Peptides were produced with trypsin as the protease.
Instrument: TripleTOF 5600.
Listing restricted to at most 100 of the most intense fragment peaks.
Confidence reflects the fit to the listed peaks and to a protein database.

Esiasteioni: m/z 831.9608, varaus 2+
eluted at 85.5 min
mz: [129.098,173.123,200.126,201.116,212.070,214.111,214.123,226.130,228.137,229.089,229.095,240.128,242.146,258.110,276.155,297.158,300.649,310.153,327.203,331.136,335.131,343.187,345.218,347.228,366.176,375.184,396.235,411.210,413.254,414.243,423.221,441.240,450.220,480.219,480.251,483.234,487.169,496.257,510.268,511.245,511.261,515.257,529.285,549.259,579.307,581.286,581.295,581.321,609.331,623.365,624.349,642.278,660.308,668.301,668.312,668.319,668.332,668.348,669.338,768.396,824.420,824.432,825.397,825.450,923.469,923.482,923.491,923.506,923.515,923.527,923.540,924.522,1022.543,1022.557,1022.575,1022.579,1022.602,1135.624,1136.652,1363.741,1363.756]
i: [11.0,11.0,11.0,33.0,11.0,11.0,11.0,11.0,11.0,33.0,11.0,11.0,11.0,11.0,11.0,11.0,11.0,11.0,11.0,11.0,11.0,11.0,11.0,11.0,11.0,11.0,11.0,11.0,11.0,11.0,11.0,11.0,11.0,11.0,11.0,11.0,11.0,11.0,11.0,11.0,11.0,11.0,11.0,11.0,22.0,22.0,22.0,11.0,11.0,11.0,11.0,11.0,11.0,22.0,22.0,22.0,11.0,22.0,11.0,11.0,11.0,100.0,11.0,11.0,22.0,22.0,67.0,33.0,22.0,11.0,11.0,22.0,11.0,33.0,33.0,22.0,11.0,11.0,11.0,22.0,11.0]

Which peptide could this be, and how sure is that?
SLVNNLVVGVSTGFEK [99%]

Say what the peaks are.
| m/z | ion |
|---|---|
| 276.16 | y2 |
| 414.24 | b4 |
| 423.22 | y3 |
| 480.25 | y4 |
| 510.27 | b5-H2O |
| 511.25 | b5-NH3 |
| 581.30 | y5 |
| 668.32 | y6 |
| 824.42 | y8 |
| 923.48 | y9 |
| 1022.56 | y10 |
| 1135.62 | y11 |
| 1363.74 | y13 |

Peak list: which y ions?
y2, y3, y4, y5, y6, y8, y9, y10, y11 and y13.

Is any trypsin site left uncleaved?
Missed sites: 0.